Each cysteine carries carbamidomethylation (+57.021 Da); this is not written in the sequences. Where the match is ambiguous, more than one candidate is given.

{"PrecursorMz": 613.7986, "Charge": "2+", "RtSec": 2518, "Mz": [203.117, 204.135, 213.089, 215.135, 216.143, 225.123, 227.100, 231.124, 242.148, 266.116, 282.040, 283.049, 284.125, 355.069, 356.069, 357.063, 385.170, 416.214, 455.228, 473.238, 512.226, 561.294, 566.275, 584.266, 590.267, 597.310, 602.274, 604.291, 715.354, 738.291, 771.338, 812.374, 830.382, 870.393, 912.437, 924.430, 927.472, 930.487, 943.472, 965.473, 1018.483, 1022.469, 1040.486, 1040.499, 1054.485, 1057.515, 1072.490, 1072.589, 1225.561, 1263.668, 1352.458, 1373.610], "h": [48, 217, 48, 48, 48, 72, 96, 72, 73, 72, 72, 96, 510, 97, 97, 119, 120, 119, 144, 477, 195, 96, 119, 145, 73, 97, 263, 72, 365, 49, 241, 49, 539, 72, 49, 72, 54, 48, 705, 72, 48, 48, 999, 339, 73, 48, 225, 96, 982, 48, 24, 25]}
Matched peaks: y2 204.135, y4 416.214, y5 473.238, y6 602.274, y7 715.354, y8 830.382, y9 943.472, b3 284.125, b5 512.226, y5-H2O 455.228, y6-H2O 584.266, y8-H2O 812.374, y10-H2O 1054.485, b3-H2O 266.116, int PD 213.089
Likeliest peptide: GPELDIEGPDGK (prob. 0.50) / GPEIDIEGPDGK (prob. 0.50)
Measured neutral mass: 1225.583 Da

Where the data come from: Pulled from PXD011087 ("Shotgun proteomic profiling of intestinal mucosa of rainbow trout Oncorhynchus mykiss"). Sampled organism(s): Oncorhynchus mykiss. Sample details: material: posterior intestinal mucosa; treatment: mock exposure (sterile tryptic soya broth); time: 3 days post exposure; extract: FASP tryptic digest. Protease: trypsin. These spectra were measured on TripleTOF 5600.